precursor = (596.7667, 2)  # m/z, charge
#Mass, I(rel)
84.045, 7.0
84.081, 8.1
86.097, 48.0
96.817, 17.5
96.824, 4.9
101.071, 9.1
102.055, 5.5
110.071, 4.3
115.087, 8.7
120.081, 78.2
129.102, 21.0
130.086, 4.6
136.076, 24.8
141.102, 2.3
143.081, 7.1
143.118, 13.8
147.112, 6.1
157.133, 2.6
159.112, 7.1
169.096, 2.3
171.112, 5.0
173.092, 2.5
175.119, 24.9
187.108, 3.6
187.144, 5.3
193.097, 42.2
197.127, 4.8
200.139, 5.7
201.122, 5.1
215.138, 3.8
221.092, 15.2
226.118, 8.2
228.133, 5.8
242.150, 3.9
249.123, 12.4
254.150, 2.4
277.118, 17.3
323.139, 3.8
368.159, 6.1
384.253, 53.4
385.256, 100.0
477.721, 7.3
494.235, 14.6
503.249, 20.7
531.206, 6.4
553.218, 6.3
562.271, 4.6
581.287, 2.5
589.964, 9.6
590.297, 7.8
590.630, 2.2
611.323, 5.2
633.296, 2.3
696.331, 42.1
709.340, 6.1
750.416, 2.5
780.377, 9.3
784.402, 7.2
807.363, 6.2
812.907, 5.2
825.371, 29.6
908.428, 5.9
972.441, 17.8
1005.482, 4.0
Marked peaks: 120.081 -> F immonium, 193.097 -> a2, 696.331 -> y6, 825.371 -> y7, 175.119 -> y1, 136.076 -> Y immonium, 972.441 -> y8, 221.092 -> b2, 494.235 -> y4, 477.721 -> y8-H2O^2+, 84.045 -> E-H2O immonium, 807.363 -> y7-H2O, 368.159 -> b3, 102.055 -> E immonium
ID: GYFETTGFDR (99%)
PTMs: none
Precursor mass error: -0.7 ppm
Explained intensity: 38%
Backbone bonds with an ion: 5 of 9
Measured neutral mass: 1191.519 Da
Order taken from the database: G1-Y2, G7-D9

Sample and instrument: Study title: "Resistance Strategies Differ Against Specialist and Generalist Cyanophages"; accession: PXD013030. Proteolytic enzyme: trypsin. For these measurements the instrument was Q Exactive and fragmentation was done by HCD.